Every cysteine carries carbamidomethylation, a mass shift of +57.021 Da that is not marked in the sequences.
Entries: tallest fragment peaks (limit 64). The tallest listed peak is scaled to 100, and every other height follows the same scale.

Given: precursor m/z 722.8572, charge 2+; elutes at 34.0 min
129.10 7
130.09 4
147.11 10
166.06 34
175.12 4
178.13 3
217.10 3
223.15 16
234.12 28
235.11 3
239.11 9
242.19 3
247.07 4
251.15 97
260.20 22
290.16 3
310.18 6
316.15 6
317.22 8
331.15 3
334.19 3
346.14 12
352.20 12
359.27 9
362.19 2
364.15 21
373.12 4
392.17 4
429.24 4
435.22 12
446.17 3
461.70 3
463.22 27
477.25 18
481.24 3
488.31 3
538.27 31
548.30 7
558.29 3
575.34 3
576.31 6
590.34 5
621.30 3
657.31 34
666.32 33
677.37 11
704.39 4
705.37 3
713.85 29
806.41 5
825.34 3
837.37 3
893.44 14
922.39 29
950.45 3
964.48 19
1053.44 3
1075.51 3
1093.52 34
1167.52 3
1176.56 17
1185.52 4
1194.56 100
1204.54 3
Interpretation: IHTEASESLCGLK (very strong, 99%)
Modifications: only the fixed ones | Monoisotopic mass: 1443.7028 Da | Precursor error: -2.0 ppm | Intensity explained: 64% | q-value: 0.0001 | Measured neutral mass: 1443.700 Da | Peptide ends: one end was not made by the enzyme | Stretches of unproven order: none
Ion assignments:
ion	m/z
y1-H2O	129.10
y1-NH3	130.09
y1	147.11
a2	223.15
int(HT)	239.11
y2-H2O	242.19
b2	251.15
y2	260.20
y3	317.22
int(LCG)	331.15
b3-H2O	334.19
b3	352.20
y4	477.25
b4	481.24
y5	590.34
b6-H2O	621.30
y12-H2O^2	657.31
y12^2	666.32
y6	677.37
parent-H2O^2	713.85
y7	806.41
b8-H2O	837.37
y8	893.44
b9-H2O	950.45
y9	964.48
y10-H2O	1075.51
y10	1093.52
b11-H2O	1167.52
y11-H2O	1176.56
b11	1185.52
y11	1194.56

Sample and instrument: Material from Homo sapiens was analysed. Recorded for this sample: material: retinal pigment epithelium, organelle-enriched fraction; clinical group: early AMD (Minnesota Grading System stage 2). Cleavage enzyme: trypsin. MS instrument: Orbitrap Fusion Lumos.